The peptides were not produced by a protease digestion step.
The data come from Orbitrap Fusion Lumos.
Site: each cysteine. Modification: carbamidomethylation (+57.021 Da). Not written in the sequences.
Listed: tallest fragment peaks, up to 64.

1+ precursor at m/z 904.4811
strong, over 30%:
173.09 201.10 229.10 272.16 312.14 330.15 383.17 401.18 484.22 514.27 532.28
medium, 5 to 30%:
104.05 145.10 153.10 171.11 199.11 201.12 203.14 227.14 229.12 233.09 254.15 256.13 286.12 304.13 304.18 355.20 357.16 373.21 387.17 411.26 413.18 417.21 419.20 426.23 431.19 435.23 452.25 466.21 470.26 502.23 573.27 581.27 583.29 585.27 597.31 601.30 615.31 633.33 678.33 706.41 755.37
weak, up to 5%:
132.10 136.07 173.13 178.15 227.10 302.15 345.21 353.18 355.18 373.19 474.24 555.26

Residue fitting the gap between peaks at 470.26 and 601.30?
Difference 131.04, in line with methionine (M) (residue mass 131.04).

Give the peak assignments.
* 132.10 = y1+ +I
* 203.14 = y2+ +A
* 304.18 = y3+ +T
* 435.23 = y4+ +M
* 532.28 = y5+ +P
* 633.33 = y6+ +T
* 173.09 = b2+ +TA
* 272.16 = b3+ +V
* 373.21 = b4+ +T
* 470.26 = b5+ +P
* 601.30 = b6+ +M
* 417.21 = y4-H2O+
* 514.27 = y5-H2O+
* 615.31 = y6-H2O+
* 355.20 = b4-H2O+
* 452.25 = b5-H2O+
* 583.29 = b6-H2O+
* 755.37 = b8-H2O+
* 145.10 = a2+
* 345.21 = a4+
* 286.12 = internal MTA-H2O
* 304.13 = internal MTA
* 312.14 = internal TPM-H2O
* 330.15 = internal TPM
* 401.18 = internal PMTA
* 431.19 = internal TPMT
* 104.05 = Imm-M

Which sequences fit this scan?
TAVTPMTAI
Reliability: 0.99

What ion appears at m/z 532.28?
The signal at m/z 532.28 corresponds to y5+, namely the last 5 residues (PMTAI), charge 1+.

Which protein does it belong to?
MAX gene-associated protein (MGA, Q8IWI9, Homo sapiens), residues 1610 to 1618.

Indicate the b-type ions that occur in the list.
b2, b3, b4, b5 and b6.